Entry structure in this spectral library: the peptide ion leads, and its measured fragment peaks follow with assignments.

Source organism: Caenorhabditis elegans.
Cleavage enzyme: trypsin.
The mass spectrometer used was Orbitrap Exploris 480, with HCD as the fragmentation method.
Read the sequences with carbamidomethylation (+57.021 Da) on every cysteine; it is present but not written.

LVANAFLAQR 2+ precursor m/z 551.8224
989.537 : 0.075 (y9)
988.494 : 0.044
901.460 : 0.022
891.444 : 1.000
890.473 : 0.894 (y8)
874.437 : 0.046
873.456 : 0.068 (y8-NH3)
819.441 : 0.256 (y7)
802.447 : 0.043
795.378 : 0.022
794.390 : 0.077
793.381 : 0.024
785.379 : 0.020
749.346 : 0.026
743.483 : 0.037
705.400 : 0.141 (y6)
701.289 : 0.026
700.297 : 0.019
680.339 : 0.046
634.364 : 0.261 (y5)
630.389 : 0.023
629.397 : 0.023
498.271 : 0.021
494.747 : 0.809
494.246 : 0.120
487.298 : 0.120 (y4)
469.275 : 0.021 (b5)
450.208 : 0.021
446.221 : 0.169
445.719 : 0.039
424.255 : 0.021
418.247 : 0.035
417.245 : 0.032
374.211 : 0.099 (y3)
365.219 : 0.024
359.172 : 0.025
357.183 : 0.022 (y3-NH3)
353.218 : 0.028
303.176 : 0.027 (y2)
288.201 : 0.066
284.196 : 0.039 (b3)
257.123 : 0.043 (internal ANA)
249.159 : 0.040
246.107 : 0.025
239.112 : 0.026
213.159 : 0.352 (b2)
212.103 : 0.072
211.143 : 0.143
199.181 : 0.023
186.086 : 0.056 (internal AN)
185.164 : 0.702 (a2)
183.148 : 0.262
183.115 : 0.020
175.118 : 0.118 (y1)
171.112 : 0.027 (internal VA)
159.076 : 0.025
158.092 : 0.035 (y1-NH3)
147.112 : 0.057
143.118 : 0.022 (internal VA-CO)
136.075 : 0.121
130.086 : 0.020
129.101 : 0.083
126.055 : 0.029
120.080 : 0.062 (imm(F))
Match confidence: firm

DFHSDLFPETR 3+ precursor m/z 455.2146
901.421 : 0.019
862.368 : 0.014 (b7)
804.361 : 0.042
715.300 : 0.194 (b6)
708.401 : 0.047
704.264 : 0.029
697.290 : 0.029 (b6-H2O)
687.307 : 0.083 (a6)
676.283 : 0.028
660.384 : 0.017
649.328 : 0.016 (y5)
602.218 : 0.241 (b5)
600.272 : 0.013
584.203 : 0.040 (b5-H2O)
533.282 : 0.025
516.255 : 0.036
504.258 : 0.017
502.259 : 0.571 (y4)
487.192 : 0.030 (b4)
485.236 : 0.026 (y4-NH3)
453.207 : 0.021 (internal HSDL)
451.211 : 0.050
431.245 : 0.068
430.242 : 0.043
425.214 : 0.013
405.207 : 0.104 (y3)
402.688 : 0.039
400.159 : 0.063 (b3)
395.183 : 0.018
370.172 : 0.016
369.187 : 0.057
352.636 : 0.022
345.169 : 0.013
344.159 : 0.043
340.125 : 0.026 (internal HSD)
285.139 : 0.021
284.139 : 0.017
276.165 : 0.187 (y2)
274.186 : 0.034
259.139 : 0.014 (y2-NH3)
253.176 : 0.014
251.633 : 0.308 (y4++)
242.630 : 0.013 (y4-H2O++)
235.108 : 0.015 (a2)
233.164 : 0.017
227.102 : 0.022 (internal PE)
215.137 : 0.013
201.086 : 0.041
199.180 : 0.015
199.107 : 0.026 (internal PE-CO)
185.163 : 0.015
181.097 : 0.013
175.118 : 0.053 (y1)
173.091 : 0.076
171.111 : 0.018
158.092 : 0.018 (y1-NH3)
155.081 : 0.018
147.112 : 0.031
143.117 : 0.014
136.075 : 0.058
133.042 : 0.042
130.085 : 0.027
129.101 : 0.044
120.080 : 1.000 (imm(F))
Match confidence: firm

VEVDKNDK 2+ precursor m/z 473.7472
847.415 : 0.308 (y7)
718.372 : 0.830 (y6)
619.308 : 0.307 (y5)
492.358 : 0.226
415.204 : 0.228 (y7-H2O++)
376.179 : 0.180 (y3)
229.118 : 0.587 (b2)
201.123 : 1.000 (a2)
188.072 : 0.176
160.045 : 0.197
129.102 : 0.447 (y1-H2O)
Match confidence: firm